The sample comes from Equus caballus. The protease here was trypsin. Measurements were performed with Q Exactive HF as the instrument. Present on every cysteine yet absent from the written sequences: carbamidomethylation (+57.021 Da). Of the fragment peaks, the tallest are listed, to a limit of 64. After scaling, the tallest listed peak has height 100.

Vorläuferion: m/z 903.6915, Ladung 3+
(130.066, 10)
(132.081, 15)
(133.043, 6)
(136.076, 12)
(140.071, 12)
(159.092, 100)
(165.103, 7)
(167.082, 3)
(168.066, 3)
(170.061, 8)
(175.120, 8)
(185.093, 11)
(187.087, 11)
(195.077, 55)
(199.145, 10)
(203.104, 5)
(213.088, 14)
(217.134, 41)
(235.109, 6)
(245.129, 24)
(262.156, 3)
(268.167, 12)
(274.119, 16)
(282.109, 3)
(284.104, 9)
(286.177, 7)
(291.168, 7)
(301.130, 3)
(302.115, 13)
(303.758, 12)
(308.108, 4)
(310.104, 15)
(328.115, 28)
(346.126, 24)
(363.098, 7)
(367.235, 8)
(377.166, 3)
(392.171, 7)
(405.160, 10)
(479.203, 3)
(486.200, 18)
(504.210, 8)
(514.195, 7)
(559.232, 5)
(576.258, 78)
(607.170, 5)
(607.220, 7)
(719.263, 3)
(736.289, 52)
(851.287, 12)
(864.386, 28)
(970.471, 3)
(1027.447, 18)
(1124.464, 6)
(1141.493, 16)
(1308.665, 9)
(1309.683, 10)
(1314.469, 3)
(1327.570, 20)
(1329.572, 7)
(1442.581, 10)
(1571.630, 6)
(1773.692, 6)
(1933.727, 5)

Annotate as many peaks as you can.
  133.043 C(cam) immonium
  136.076 Y immonium
  159.092 W immonium
  167.082 internal PS-H2O
  175.120 y1+
  185.093 internal PS
  203.104 a2+
  213.088 b2-H2O+
  217.134 internal PF-CO
  245.129 internal PF
  274.119 internal DW-CO
  301.130 internal WN
  302.115 internal DW
  308.108 internal FC
  328.115 b3-H2O+
  346.126 b3+
  363.098 internal CSD
  392.171 y3+
  405.160 internal PFC
  479.203 y4+
  514.195 b4-H2O+
  559.232 y5-NH3+
  576.258 y5+
  607.220 internal PFCSD
  719.263 y6-NH3+
  736.289 y6+
  864.386 y7+
  1027.447 y8+
  1124.464 y9-NH3+
  1141.493 y9+
  1327.570 y10+
  1571.630 y12+
  1773.692 y14+
  1933.727 y15+

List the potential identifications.
ETDWPFCSDEDWNYKCPSGCR
Probability correct: 0.99

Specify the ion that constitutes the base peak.
The ion W immonium accounts for m/z 159.092: the immonium ion of tryptophan.

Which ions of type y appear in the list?
y1, y3, y4, y5, y6, y7, y8, y9, y10, y12, y14 and y15.

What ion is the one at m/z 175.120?
The ion at m/z 175.120 is y1+, corresponding to the last residue (R), charge 1+.

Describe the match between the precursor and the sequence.
The expected m/z is 903.6862, making the error +5.9 ppm.